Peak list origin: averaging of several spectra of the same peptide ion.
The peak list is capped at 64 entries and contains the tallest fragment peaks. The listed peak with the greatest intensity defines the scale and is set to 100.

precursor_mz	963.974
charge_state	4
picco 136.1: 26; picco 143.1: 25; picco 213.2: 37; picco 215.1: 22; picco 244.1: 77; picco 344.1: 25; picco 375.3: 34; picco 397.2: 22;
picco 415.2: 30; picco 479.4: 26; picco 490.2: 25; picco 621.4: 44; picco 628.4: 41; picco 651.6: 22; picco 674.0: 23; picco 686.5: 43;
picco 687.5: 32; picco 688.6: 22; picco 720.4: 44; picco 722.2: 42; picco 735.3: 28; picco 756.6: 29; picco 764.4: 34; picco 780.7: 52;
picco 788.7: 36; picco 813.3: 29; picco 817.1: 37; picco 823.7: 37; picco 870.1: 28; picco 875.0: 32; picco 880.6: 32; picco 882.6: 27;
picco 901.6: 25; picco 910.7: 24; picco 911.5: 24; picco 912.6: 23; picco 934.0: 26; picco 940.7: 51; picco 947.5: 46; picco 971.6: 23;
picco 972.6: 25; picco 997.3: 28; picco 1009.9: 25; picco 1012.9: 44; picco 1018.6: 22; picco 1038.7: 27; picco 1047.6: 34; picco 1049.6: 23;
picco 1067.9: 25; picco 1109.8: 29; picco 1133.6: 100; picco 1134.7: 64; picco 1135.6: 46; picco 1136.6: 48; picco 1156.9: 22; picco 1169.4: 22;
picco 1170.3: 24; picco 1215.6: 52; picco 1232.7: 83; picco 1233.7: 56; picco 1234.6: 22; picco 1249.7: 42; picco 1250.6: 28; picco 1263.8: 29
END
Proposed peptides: {"AVVTDDATGQKYPLADYALTPDMAIVDANLVMDMPK": "90%"}
PTMs: none; Elemental formula: C169H270N40O56S3; From protein: Bifunctional aldehyde-alcohol dehydrogenase AdhE (adhE, P0A9Q7); Taxon: Escherichia coli; Order taken from the database: A1-Y12, L14-D16, Y17-A18, P21-I25, N29-L30, P35-K36
Peaks accounted for:
m/z 136.1: Y immonium
m/z 143.1: a2
m/z 244.1: y2
m/z 375.3: y3
m/z 490.2: y4
m/z 621.4: y5
m/z 674.0: b13^2
m/z 720.4: y6
m/z 823.7: b16^2
m/z 880.6: y16^2
m/z 940.7: b18^2
m/z 947.5: y8
m/z 997.3: b19^2
m/z 1018.6: y9
m/z 1038.7: b20-H2O^2
m/z 1047.6: b20^2
m/z 1133.6: y10
m/z 1134.7: y10 iso1
m/z 1232.7: y11
m/z 1233.7: y11 iso1
m/z 1249.7: b12
m/z 1250.6: b12 iso1

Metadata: Material from Escherichia coli was analysed. How were the ions fragmented? By HCD. Fragments were measured at unit resolution, so match them within 0.5 m/z.